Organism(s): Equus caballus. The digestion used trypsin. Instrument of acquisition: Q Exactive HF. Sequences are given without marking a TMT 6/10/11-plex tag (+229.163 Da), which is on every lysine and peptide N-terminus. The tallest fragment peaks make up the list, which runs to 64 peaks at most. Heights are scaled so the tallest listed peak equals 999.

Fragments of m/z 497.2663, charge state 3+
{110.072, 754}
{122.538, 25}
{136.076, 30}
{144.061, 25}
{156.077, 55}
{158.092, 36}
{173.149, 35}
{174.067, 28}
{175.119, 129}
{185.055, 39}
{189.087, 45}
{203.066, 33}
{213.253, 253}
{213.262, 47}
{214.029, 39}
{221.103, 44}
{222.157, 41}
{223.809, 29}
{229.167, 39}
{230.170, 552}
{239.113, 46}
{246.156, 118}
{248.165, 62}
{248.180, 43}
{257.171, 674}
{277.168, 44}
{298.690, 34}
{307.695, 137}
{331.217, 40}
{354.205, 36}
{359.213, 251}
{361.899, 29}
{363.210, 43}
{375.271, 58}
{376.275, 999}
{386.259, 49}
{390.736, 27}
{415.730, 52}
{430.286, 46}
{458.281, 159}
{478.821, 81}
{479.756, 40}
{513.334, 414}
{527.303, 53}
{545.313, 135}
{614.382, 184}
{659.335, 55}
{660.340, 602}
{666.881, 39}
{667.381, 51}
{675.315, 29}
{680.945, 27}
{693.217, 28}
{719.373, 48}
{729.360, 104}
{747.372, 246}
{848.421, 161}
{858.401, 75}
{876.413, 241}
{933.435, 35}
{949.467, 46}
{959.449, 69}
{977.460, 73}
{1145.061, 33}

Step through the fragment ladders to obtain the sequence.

For precursor m/z 497.2663 and charge 3+: neutral mass 1488.777 Da.

y ladder, starting at 19.018 for water plus a proton, read from the C-terminus:
y1 376.275: +357.257 = K(+229.16)
y2 513.334: +137.059 = H
y3 614.382: +101.048 = T
Mass difference, last y ion to MH+: 875.40 = unidentified residues

Stepping through the b ions from the N-terminus, beginning from a proton (1.007):
b1 359.213: +358.206 = E with the terminal +229.16
b2 458.281: +99.068 = V
b3 545.313: +87.032 = S
b4 660.340: +115.027 = D
b5 747.372: +87.032 = S
b6 876.413: +129.041 = E
b7 977.460: +101.047 = T
From the final b ion to the full peptide (MH+, water subtracted): 494.31 = a gap (could be H + K(+229.16), in either order)

The spectrum matches EVSDSETHK, whose calculated mass is 1488.783 Da.

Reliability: secure, 99%
Peak assignments:
mz,ion
376.275,y1
110.072,imm H
257.171,y2^2
660.340,b4
230.170,tag ion
513.334,y2
359.213,b1
747.372,b5
876.413,b6
614.382,y3
848.421,a6
458.281,b2
307.695,y3^2
545.313,b3
729.360,b5-H2O
858.401,b6-H2O
977.460,b7
959.449,b7-H2O
527.303,b3-H2O
415.730,y5^2
719.373,a5
239.113,internal TH
430.286,a2
949.467,a7
221.103,internal TH-H2O
363.210,y4-H2O^2
331.217,a1
185.055,internal SD-H2O
298.690,y3-H2O^2
203.066,internal SD